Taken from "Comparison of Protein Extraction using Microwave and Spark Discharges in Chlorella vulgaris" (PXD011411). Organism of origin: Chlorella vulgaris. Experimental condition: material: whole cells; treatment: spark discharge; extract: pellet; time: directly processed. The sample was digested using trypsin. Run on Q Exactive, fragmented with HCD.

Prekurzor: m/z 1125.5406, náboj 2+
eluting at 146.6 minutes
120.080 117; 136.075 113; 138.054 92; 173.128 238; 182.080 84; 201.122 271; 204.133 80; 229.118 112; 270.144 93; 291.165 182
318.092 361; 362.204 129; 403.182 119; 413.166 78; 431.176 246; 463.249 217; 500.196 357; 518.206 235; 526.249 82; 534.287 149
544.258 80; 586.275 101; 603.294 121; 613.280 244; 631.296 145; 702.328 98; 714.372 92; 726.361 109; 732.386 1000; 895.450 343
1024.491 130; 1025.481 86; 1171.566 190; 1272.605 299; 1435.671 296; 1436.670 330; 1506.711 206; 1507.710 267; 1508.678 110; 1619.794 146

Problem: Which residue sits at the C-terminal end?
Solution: Lysine [K].

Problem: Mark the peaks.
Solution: y8 at 732.386; internal-SDD at 318.092; b5-H2O at 500.196; y9 at 895.450; y13 13C at 1436.670; y12 at 1272.605; y13 at 1435.671; b2 at 201.122; y14 13C at 1507.710; internal-LSDD at 431.176; b6-H2O at 613.280; a2 at 173.128; b5 at 518.206; y5 at 463.249; y14 at 1506.711; y11 at 1171.566; y3 at 291.165; y6 at 534.287; y15 at 1619.794; b6 at 631.296; y10 at 1024.491; y4 at 362.204; a6 at 603.294; b4 at 403.182; imm F at 120.080; imm Y at 136.075; internal-DI at 229.118; b7-H2O at 726.361; y11++ at 586.275; b3-H2O at 270.144; y8-H2O at 714.372; y19++ at 1025.481; y2 at 204.133

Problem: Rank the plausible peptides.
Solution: SLSDDILAYTFEYPTATASGK
Estimated probability: 0.99